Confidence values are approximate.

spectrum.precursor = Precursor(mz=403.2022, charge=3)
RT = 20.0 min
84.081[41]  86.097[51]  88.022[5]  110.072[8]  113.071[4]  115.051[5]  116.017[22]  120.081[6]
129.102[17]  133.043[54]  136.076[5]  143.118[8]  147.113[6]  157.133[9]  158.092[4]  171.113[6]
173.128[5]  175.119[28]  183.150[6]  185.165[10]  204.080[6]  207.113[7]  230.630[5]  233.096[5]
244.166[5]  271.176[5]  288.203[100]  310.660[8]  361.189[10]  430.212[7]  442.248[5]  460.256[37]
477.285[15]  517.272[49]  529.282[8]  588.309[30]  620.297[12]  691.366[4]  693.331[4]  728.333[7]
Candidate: KTMVC[Carbamidomethyl]AGGDIR - 99%
Mods: carbamidomethylation on C5
Chemical formula: C48H86N16O16S2
Monoisotopic mass: 1206.5849 Da
Precursor neutral mass: 1206.585 Da
Peak labels:
84.081[41][K-NH3 immonium]  86.097[51][L/I immonium]  88.022[5][none]  110.072[8][none]  113.071[4][none]  115.051[5][internal-GG]  116.017[22][none]  120.081[6][none]
129.102[17][none]  133.043[54][C(cam) immonium]  136.076[5][none]  143.118[8][none]  147.113[6][none]  157.133[9][none]  158.092[4][y1-NH3]  171.113[6][none]
173.128[5][none]  175.119[28][y1]  183.150[6][none]  185.165[10][none]  204.080[6][none]  207.113[7][none]  230.630[5][b4^2+]  233.096[5][internal-TM]
244.166[5][none]  271.176[5][y2-NH3]  288.203[100][y2]  310.660[8][none]  361.189[10][b3]  430.212[7][none]  442.248[5][b4-H2O]  460.256[37][b4]
477.285[15][none]  517.272[49][y5]  529.282[8][none]  588.309[30][y6]  620.297[12][none]  691.366[4][none]  693.331[4][none]  728.333[7][none]

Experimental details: Recorded for this sample: organism: human gut metagenome; material: feces; clinical group: healthy; extract: protein fraction from sequential DNA/RNA/protein extraction, in-gel tryptic digest. enzyme=trypsin. Which instrument? Q Exactive HF.